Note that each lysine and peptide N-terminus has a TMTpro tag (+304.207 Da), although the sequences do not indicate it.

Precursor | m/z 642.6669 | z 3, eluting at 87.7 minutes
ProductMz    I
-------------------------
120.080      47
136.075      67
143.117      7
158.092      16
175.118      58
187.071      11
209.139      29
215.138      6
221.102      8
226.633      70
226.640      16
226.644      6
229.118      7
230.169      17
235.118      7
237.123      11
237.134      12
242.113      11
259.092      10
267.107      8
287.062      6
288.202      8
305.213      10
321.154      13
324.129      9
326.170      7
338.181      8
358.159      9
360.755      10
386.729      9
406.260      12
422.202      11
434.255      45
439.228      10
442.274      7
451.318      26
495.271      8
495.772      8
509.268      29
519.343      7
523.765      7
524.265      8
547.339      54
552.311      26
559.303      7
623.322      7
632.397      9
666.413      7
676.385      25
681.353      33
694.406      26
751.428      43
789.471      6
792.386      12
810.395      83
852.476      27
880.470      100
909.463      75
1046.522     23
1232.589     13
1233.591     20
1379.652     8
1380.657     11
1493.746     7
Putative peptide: ELFGEHVEEITYR (confidence 99%)
Modified residues: only the fixed ones
Elemental formula: C81[13C]7H133N19[15N]2O27
Share of listed intensity explained: 76%
Bonds covered: 12 of 12
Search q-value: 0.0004
Protein: Nuclear prelamin A recognition factor (Narf, Q9CYQ7)
Organism: Mus musculus
Order not fixed by the main ion series: none
Labelled peaks:
120.080	immonium F
136.075	immonium Y
158.092	y1-NH3
175.118	y1
187.071	int(GE)
209.139	int(HV-CO)
215.138	int(IT)
229.118	int(VE)
237.134	int(HV)
259.092	int(EE)
267.107	int(EH)
305.213	cleaved tag
321.154	y2-NH3
324.129	int(GEH)
338.181	y2
358.159	int(VEE)
406.260	a1
422.202	y3-NH3
434.255	b1
439.228	y3
509.268	b6++
519.343	a2
523.765	y8++
524.265	y8++ isotope
547.339	b2
552.311	y4
623.322	b8++
666.413	a3
681.353	y5
694.406	b3
751.428	b4
792.386	y6-H2O
810.395	y6
852.476	a5
880.470	b5
909.463	y7
1046.522	y8
1232.589	y10
1379.652	y11
1380.657	y11 isotope

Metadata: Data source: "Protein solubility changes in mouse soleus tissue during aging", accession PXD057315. Derived from Mus musculus. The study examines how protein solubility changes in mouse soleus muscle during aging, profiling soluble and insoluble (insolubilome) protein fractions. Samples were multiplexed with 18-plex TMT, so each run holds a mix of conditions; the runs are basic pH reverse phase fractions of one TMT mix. Sample details: run type: fraction series; material: soleus muscle; fraction: 54. The protease here was trypsin. The instrument in this experiment was Orbitrap Exploris 480; ions were fragmented by HCD.